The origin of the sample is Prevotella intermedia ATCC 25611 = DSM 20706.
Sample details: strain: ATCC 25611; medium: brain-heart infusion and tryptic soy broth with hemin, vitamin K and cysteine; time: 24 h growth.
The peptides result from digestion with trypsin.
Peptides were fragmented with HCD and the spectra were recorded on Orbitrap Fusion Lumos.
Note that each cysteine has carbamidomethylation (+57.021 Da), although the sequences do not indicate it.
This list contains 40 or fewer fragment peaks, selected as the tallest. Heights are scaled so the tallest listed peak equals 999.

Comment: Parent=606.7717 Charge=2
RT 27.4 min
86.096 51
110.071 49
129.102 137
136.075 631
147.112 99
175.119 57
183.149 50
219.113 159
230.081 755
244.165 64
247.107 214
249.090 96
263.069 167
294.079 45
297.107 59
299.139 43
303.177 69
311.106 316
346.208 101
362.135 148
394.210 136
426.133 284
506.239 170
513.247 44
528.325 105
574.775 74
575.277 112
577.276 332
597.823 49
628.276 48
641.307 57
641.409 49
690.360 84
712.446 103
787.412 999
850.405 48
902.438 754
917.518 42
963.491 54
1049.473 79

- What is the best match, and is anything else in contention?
  YM[+15.9949]DPIACAQK
Chance of being right: 0.99
Other contenders: n/a

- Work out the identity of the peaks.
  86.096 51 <immonium L/I>
110.071 49 <?>
129.102 137 <y1-H2O>
136.075 631 <immonium Y>
147.112 99 <y1>
175.119 57 <?>
183.149 50 <?>
219.113 159 <?>
230.081 755 <?>
244.165 64 <?>
247.107 214 <b2-CH4SO>
249.090 96 <?>
263.069 167 <int(M[+15.9949]D)>
294.079 45 <?>
297.107 59 <?>
299.139 43 <?>
303.177 69 <?>
311.106 316 <b2>
346.208 101 <y3>
362.135 148 <b3-CH4SO>
394.210 136 <y7++>
426.133 284 <b3>
506.239 170 <y4>
513.247 44 <int(PIACA)>
528.325 105 <?>
574.775 74 <prec-CH4SO++>
575.277 112 <?>
577.276 332 <y5>
597.823 49 <?>
628.276 48 <?>
641.307 57 <int(PIACAQ)>
641.409 49 <?>
690.360 84 <y6>
712.446 103 <?>
787.412 999 <y7>
850.405 48 <?>
902.438 754 <y8>
917.518 42 <?>
963.491 54 <?>
1049.473 79 <y9>